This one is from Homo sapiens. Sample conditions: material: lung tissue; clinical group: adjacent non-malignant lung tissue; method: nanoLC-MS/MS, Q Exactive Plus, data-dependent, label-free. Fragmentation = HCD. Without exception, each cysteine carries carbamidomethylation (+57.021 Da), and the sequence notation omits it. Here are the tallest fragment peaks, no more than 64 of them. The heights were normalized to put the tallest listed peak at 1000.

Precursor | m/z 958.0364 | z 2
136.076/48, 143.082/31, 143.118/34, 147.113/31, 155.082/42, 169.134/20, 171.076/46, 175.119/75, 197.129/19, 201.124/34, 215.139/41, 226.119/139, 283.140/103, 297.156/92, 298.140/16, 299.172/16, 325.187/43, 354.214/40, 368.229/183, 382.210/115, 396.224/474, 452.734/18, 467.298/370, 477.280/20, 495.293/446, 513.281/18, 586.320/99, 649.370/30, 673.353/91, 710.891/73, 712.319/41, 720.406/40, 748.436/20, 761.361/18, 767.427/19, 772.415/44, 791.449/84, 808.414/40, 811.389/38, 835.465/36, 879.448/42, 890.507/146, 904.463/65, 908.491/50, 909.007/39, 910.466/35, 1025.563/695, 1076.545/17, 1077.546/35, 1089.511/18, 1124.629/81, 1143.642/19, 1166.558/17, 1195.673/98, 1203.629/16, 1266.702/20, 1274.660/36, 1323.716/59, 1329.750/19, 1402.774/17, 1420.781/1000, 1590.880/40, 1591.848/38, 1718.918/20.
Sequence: VPGAGIPGAAVPGVVSPEAAAK
P(correct): 0.99
Lower-ranked matches: n/a
Mods: none
Bond coverage: 14 of 21
Source protein: Elastin (ELN, P15502)
Residues: 354-375
Species: Homo sapiens
Measured neutral mass: 1914.058 Da
Order not shown by the fragments: G3-A4, P12-V14, P17-A21
Fragment ions: 143.082 is int(AA); 147.113 is y1; 155.082 is int(PG); 169.134 is a2; 197.129 is b2; 201.124 is y2-NH3; 226.119 is int(PGA); 283.140 is int(PGAG); 297.156 is int(PGAA); 298.140 is int(PEA); 299.172 is int(GAGI); 325.187 is b4; 354.214 is a5; 382.210 is b5; 396.224 is int(PGAGI); 467.298 is a6; 477.280 is b6-H2O; 495.293 is b6; 513.281 is y11++; 586.320 is y6; 649.370 is b8; 673.353 is y7; 710.891 is y16++; 720.406 is b9; 767.427 is y17++; 772.415 is y8; 791.449 is b10; 890.507 is b11; 908.491 is y21++; 1025.563 is y11; 1124.629 is y12; 1143.642 is b14; 1195.673 is y13; 1266.702 is y14; 1323.716 is y15; 1329.750 is b16; 1402.774 is y16-H2O; 1420.781 is y16; 1590.880 is y18; 1718.918 is y20